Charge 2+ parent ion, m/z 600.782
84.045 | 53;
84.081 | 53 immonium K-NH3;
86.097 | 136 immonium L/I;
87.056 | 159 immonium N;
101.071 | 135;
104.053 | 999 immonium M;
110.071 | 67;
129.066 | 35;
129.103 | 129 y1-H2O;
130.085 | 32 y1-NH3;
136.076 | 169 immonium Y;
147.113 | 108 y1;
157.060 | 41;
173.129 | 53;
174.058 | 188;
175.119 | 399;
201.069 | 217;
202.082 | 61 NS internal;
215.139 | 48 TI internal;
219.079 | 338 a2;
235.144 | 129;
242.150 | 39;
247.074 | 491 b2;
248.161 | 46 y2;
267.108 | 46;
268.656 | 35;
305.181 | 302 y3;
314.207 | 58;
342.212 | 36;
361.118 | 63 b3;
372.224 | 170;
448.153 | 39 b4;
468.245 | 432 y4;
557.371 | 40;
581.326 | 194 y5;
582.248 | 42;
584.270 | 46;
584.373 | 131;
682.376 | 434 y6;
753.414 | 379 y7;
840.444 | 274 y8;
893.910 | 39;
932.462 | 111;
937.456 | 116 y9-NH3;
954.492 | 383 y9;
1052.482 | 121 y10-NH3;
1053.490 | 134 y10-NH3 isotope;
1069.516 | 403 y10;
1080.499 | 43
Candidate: MDNSATIYGTK, 99%
Modified residues: none
Elemental formula: C50H81N13O19S
Theoretical neutral mass: 1199.5492 Da
Explained intensity: 74%
Cleavages seen: 10 of 10
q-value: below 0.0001
Neutral mass: 1199.549 Da
Residues whose order the peaks leave open: none

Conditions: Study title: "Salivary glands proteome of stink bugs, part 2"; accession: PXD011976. Species: Nezara viridula. Sample details: material: salivary glands; sex and stage: mature female; extract: soluble protein extract, trypsin digest. Proteolysis was carried out with trypsin. Acquisition was done on Q Exactive Plus.